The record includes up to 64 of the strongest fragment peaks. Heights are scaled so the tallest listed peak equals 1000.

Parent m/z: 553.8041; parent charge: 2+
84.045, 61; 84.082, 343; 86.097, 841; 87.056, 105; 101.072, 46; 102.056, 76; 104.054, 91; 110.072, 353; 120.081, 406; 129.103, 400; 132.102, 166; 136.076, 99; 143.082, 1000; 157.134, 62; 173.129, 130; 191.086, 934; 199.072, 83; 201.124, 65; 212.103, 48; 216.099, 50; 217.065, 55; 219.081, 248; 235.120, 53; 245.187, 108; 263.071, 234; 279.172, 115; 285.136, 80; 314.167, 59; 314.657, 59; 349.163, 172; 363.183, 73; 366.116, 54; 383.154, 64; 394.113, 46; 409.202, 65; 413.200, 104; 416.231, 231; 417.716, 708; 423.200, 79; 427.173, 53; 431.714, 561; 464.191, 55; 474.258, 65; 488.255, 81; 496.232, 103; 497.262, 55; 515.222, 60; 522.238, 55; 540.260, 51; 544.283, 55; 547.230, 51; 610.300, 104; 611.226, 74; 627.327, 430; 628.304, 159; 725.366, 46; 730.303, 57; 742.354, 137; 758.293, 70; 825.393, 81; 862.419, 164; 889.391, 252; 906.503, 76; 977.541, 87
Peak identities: 86.097 (imm(L/I)) | 431.714 (b7(2+)) | 110.072 (imm(H)) | 132.102 (y1) | 862.419 (b7) | 628.304 (b5) | 245.187 (y2) | 87.056 (a1) | 610.300 (b5-H2O) | 488.255 (b8(2+)) | 423.200 (b7-NH3(2+)) | 102.056 (imm(E)) | 363.183 (b6(2+)) | 84.045 (imm(E-H2O)) | 515.222 (b4) | 314.657 (b5(2+)) | 216.099 (a2) | 725.366 (b6)
Assignment: NEDRLPHLL
Certainty: 0.99
Other contenders: none in contention
PTMs: none | Error: +5.1 ppm | Backbone bonds with an ion: 5 of 8 | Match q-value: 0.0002 | Source protein: Replication factor C subunit 5 (RFC5, P40937) | Position in protein: 49-57 | Protein's organism: Homo sapiens
Likely co-fragmented peptide: SMM(+15.99)DPNHFL (2+, m/z 554.24): 219.081 (b2) | 279.172 (y2) | 366.116 (b3) | 416.231 (y3) | 627.327 (y5) | 742.354 (y6) | 889.391 (y7)

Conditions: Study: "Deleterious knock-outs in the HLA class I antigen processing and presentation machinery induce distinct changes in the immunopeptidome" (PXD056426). The biological material was derived from Homo sapiens. Note that the peptides were measured with no protease digestion. Measured on Q Exactive HF (HCD).